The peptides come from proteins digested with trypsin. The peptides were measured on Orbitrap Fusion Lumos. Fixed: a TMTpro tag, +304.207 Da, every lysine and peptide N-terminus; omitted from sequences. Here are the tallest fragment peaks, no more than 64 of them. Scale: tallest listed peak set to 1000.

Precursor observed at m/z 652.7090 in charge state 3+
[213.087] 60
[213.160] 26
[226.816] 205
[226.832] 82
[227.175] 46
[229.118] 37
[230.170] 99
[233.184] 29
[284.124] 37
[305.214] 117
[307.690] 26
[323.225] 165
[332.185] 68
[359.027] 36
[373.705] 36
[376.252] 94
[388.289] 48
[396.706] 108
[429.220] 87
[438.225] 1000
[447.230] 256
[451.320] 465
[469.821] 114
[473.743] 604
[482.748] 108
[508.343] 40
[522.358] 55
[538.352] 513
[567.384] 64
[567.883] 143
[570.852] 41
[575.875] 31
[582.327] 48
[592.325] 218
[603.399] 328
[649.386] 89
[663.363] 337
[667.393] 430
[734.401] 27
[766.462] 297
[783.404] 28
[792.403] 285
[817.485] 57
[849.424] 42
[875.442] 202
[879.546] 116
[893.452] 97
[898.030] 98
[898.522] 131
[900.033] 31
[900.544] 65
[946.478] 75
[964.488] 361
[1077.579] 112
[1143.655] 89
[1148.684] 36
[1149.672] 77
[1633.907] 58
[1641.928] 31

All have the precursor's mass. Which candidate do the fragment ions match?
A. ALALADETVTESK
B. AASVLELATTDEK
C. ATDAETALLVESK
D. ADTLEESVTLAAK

C; ATDAETALLVESK. Looking at matched b and y ions, we get 5 for A, 2 for B, 12 for C and 4 for D.

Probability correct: 0.99
Peak labels: 213.160 int LV | 227.175 int LL | 229.118 int VE | 305.214 cleaved tag | 376.252 b1 | 451.320 y1 | 538.352 y2 | 592.325 b3 | 649.386 y3-H2O | 663.363 b4 | 667.393 y3 | 766.462 y4 | 792.403 b5 | 875.442 b6-H2O | 879.546 y5 | 893.452 b6 | 946.478 b7-H2O | 964.488 b7 | 1077.579 b8